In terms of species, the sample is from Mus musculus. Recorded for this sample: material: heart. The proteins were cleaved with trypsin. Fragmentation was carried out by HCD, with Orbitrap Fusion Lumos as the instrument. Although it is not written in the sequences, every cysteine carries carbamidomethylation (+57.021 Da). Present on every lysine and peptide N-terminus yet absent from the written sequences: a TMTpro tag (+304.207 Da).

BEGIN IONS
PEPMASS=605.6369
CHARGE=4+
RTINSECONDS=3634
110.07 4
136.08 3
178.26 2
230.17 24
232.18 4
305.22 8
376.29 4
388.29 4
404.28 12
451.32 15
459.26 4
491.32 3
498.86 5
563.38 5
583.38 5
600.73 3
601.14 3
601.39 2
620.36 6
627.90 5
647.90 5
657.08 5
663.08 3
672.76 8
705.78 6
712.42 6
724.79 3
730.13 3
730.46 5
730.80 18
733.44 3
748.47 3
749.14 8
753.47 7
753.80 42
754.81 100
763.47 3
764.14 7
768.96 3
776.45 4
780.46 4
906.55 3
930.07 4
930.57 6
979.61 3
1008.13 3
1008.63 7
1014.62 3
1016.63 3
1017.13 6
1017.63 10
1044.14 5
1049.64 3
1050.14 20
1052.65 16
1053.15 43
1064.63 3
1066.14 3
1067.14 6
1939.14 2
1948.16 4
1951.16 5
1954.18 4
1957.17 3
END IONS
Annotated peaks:
cleaved tag	305.22
a1	376.29
b1	404.28
y1	451.32
b2	491.32
y3++	498.86
y4++	563.38
b5++	583.38
y7+++	600.73
p-H2O++++	601.14
p-NH3++++	601.39
b3	620.36
y5++	627.90
b6++	647.90
b9+++	657.08
y9+++	672.76
b7++	712.42
b4	733.44
b8++	768.96
y9++	1008.63
Ranked matches:
1. VSELKEELKK: 0.99
Calculated monoisotopic mass: 2418.5204 Da | Precursor error: -0.8 ppm | Backbone bonds with an ion: 9 of 9 | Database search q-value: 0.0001 | Stretches of unproven order: none